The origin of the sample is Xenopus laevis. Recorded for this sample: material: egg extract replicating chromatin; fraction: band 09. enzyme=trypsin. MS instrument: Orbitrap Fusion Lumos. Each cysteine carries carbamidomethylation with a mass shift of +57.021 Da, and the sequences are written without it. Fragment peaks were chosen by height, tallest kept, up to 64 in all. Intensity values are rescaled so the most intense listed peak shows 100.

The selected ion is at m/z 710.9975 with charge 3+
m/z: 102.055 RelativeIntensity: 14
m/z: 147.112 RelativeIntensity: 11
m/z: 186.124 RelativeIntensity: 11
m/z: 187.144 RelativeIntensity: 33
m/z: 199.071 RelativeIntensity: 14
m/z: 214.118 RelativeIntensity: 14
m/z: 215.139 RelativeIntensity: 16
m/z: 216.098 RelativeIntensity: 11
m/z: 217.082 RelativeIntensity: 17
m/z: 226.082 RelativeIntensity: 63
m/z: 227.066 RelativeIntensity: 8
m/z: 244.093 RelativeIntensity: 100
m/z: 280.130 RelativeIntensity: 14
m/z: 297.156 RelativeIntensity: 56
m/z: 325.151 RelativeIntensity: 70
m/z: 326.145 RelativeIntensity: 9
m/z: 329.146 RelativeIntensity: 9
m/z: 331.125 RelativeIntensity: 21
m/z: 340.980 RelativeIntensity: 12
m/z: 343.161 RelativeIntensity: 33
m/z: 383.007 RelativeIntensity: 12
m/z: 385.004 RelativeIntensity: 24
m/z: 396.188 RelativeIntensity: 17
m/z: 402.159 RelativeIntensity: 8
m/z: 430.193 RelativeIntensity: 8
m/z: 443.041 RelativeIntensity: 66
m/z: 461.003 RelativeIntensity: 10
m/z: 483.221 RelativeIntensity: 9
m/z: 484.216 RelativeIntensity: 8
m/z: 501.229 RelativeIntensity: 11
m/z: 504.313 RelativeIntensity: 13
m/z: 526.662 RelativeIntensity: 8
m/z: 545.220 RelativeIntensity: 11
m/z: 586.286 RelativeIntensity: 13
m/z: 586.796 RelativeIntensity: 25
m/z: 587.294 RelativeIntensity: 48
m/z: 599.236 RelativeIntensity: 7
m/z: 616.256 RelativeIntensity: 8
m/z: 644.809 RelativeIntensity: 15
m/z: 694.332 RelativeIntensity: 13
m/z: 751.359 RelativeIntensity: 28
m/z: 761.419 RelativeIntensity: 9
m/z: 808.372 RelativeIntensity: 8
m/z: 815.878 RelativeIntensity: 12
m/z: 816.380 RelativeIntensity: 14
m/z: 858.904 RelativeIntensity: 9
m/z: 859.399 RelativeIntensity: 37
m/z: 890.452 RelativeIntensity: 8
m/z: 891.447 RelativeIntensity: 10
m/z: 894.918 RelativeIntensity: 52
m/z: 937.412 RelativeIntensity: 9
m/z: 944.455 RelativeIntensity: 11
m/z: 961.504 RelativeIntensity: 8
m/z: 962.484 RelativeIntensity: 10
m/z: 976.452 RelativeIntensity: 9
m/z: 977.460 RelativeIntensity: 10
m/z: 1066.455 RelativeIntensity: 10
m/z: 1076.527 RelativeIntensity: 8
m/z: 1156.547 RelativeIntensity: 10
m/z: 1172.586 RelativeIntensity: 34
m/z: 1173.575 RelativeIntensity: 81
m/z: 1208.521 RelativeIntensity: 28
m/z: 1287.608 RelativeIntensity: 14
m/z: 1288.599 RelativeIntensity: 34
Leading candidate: ENVASENVDPN[Deamidated]AEQETQKK
Assignment confidence: moderate, 70%
Not ruled out: ENVASENVDPNAEQ[Deamidated]ETQKK - very weak, 20%
The fragments leave the site open.
Neutral mass: 2129.971 Da
Assignments (top candidate): 102.055 (a1); 147.112 (y1); 186.124 (int NV-CO); 199.071 (int SE-H2O); 214.118 (int NV); 216.098 (a2); 217.082 (int SE); 226.082 (b2-H2O); 227.066 (b2-NH3); 244.093 (b2); 325.151 (b3-H2O); 329.146 (int NVD); 331.125 (int SEN); 343.161 (b3); 396.188 (b4-H2O); 402.159 (int ASEN); 430.193 (int SENV); 483.221 (b5-H2O); 501.229 (b5); 504.313 (y4); 587.294 (y10(2+)); 644.809 (y11(2+)); 694.332 (y12(2+)); 751.359 (y13(2+)); 761.419 (y6); 815.878 (y14(2+)); 816.380 (y14(2+) iso1); 859.399 (y15(2+)); 890.452 (y7); 894.918 (y16(2+)); 944.455 (y17(2+)); 961.504 (y8); 1076.527 (y9); 1156.547 (y10-NH3); 1173.575 (y10); 1288.599 (y11)